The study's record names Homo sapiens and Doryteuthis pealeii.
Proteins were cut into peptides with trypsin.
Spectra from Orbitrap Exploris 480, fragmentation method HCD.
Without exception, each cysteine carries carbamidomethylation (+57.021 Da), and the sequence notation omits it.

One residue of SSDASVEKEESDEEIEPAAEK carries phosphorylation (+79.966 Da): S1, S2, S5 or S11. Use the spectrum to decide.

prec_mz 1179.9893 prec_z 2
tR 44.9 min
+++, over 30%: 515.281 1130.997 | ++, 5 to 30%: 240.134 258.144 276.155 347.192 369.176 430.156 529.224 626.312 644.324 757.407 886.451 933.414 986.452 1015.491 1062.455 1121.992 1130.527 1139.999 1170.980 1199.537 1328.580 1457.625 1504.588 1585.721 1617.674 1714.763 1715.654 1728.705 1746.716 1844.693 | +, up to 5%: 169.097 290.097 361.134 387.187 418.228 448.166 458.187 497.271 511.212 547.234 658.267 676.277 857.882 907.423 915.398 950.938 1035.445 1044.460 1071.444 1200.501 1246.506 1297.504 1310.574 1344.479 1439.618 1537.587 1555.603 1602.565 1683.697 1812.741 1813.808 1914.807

The modification is on S11: SSDASVEKEES(+79.97)DEEIEPAAEK. Evidence: b5 at 448.166, b9 at 933.414 and b10 at 1062.455. Fits S11. Does not fit S5. There is a fit between b5 at 448.166, b9 at 933.414 and b10 at 1062.455 and S11, and none between b5 at 448.166, b9 at 933.414 and b10 at 1062.455 and S2. When tested against b5 at 448.166, b9 at 933.414 and b10 at 1062.455, the placement at S11 holds and the placement at S1 does not.

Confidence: secure
Fragment annotation: 169.097 -> int. PA, 240.134 -> int. PAA, 258.144 -> y2-H2O, 276.155 -> y2, 290.097 -> b3, 347.192 -> y3, 361.134 -> b4, 369.176 -> int. EPAA, 387.187 -> int. EKE, 418.228 -> y4, 430.156 -> b5-H2O, 448.166 -> b5, 497.271 -> y5-H2O, 515.281 -> y5, 529.224 -> b6-H2O, 547.234 -> b6, 626.312 -> y6-H2O, 644.324 -> y6, 658.267 -> b7-H2O, 676.277 -> b7, 757.407 -> y7, 857.882 -> y15-H3PO4++, 886.451 -> y8, 907.423 -> y16-H3PO4++, 915.398 -> b9-H2O, 933.414 -> b9, 950.938 -> y17-H3PO4++, 986.452 -> y18-H3PO4++, 1015.491 -> y9, 1035.445 -> y18++, 1062.455 -> b10, 1130.527 -> y10, 1130.997 -> precursor-H3PO4++, 1170.980 -> precursor-H2O++, 1199.537 -> y11-H3PO4, 1246.506 -> b12-H3PO4, 1328.580 -> y12-H3PO4, 1344.479 -> b12, 1457.625 -> y13-H3PO4, 1504.588 -> b14-H3PO4, 1537.587 -> y13-H2O, 1555.603 -> y13, 1585.721 -> y14-H3PO4, 1602.565 -> b14, 1617.674 -> b15-H3PO4, 1683.697 -> y14, 1714.763 -> y15-H3PO4, 1715.654 -> b15, 1746.716 -> b16-H3PO4, 1812.741 -> y15, 1844.693 -> b16, 1914.807 -> b18-H3PO4